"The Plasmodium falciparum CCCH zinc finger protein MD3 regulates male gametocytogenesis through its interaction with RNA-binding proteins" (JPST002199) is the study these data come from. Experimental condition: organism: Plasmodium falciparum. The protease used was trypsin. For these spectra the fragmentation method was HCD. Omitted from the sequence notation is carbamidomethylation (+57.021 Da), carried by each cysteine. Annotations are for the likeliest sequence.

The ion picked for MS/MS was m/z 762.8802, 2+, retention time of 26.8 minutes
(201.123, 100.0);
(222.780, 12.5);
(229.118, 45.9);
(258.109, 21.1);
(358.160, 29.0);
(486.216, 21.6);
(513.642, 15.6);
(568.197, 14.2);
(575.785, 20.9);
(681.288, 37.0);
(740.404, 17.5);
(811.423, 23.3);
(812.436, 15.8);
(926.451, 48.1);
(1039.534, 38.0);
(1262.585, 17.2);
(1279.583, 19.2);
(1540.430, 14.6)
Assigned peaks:
| m/z | ion |
|---|---|
| 740.404 | y6 |
| 811.423 | y7 +A |
| 926.451 | y8 +D |
| 1039.534 | y9 +I |
| 229.118 | b2 +DL |
| 358.160 | b3 +E |
| 486.216 | b4 +Q |
| 1279.583 | b11 |
| 575.785 | y10-NH3(2+) |
| 201.123 | a2 |
| 258.109 | EQ internal |
Candidates, best first:
1) DLEQIDAHDEIVK	99%
Modified residues: none
Chemical formula: C65H105N17O25
Monoisotopic mass: 1523.7468 Da
Precursor mass error: -0.6 ppm
Share of listed intensity explained: 75%
Order not fixed by the main ion series: D1-L2, H8-I11, V12-K13